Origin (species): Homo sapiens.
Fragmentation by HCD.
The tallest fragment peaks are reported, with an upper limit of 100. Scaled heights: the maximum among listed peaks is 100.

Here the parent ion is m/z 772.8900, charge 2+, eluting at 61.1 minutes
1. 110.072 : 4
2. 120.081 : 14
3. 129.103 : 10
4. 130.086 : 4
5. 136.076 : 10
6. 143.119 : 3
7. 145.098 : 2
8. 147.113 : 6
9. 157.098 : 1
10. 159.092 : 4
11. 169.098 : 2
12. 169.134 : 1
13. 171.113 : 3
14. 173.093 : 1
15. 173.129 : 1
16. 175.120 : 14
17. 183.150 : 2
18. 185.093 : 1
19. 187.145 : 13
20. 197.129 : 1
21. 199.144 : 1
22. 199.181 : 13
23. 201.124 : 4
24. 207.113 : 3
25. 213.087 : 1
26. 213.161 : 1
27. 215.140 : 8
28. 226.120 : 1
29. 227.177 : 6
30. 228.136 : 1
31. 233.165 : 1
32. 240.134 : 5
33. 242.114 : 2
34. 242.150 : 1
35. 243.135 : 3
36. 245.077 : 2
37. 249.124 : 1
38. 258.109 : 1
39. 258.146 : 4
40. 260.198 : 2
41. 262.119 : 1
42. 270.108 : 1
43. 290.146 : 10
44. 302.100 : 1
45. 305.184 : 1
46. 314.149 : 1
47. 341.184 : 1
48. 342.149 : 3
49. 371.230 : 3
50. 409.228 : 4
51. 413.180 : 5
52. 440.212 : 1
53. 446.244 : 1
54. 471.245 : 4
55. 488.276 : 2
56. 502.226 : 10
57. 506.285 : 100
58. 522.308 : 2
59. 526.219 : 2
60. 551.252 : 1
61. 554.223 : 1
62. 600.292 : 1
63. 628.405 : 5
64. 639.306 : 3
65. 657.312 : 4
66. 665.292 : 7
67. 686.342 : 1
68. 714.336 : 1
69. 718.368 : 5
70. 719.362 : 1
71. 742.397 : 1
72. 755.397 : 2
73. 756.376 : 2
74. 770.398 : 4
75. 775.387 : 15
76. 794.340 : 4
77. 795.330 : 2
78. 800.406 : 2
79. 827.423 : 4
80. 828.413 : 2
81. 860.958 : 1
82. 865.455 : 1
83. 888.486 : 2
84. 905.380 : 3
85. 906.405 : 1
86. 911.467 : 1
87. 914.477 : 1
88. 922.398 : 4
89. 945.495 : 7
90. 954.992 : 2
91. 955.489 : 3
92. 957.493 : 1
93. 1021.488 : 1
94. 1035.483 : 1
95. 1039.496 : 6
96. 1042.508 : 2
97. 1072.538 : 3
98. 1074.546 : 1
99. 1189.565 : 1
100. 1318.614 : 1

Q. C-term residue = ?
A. Arginine, written R.

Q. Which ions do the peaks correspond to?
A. 175.120 y1 +R, 409.228 y3 +PH, 506.285 y4 +P, 718.368 y6 +PD, 775.387 y7 +G, 888.486 y8 +L, 945.495 y9 +G, 1074.546 y10 +E, 1189.565 y11 +D, 1318.614 y12 +E, 227.177 b2 +LL, 471.245 b4 +ED, 600.292 b5 +E, 657.312 b6 +G, 770.398 b7 +L, 827.423 b8 +G, 1039.496 b10 +PD, 488.276 y4-H2O, 639.306 b6-H2O, 1021.488 b10-H2O, 199.181 a2, 742.397 a7, 143.119 internal GL-CO, 171.113 internal GL, 185.093 internal PD-CO, 213.087 internal PD, 215.140 internal LE-CO, 228.136 internal GLG, 243.135 internal LE, 245.077 internal ED, 270.108 internal GPD, 302.100 internal DEG, 110.072 immonium H

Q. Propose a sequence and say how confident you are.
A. LLEDEGLGPDPPHR (99%)

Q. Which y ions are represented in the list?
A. y1, y3, y4, y6, y7, y8, y9, y10, y11 and y12.